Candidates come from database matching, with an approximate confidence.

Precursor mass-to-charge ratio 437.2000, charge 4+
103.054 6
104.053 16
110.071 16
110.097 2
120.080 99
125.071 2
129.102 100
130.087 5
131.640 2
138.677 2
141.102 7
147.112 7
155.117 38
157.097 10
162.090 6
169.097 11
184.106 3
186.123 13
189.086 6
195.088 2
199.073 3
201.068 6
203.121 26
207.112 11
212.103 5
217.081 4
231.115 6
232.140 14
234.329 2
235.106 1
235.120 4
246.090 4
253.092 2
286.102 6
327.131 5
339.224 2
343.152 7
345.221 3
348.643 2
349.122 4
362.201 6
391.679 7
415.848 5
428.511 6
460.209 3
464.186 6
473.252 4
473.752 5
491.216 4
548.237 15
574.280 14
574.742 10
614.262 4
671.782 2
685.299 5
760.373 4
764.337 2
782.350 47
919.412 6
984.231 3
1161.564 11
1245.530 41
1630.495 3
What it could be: not identified

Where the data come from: Cleavage enzyme: trypsin. Analysis was carried out on Q Exactive. Multiply charged fragments may be listed at their singly charged m/z, since the data were charge-deconvoluted.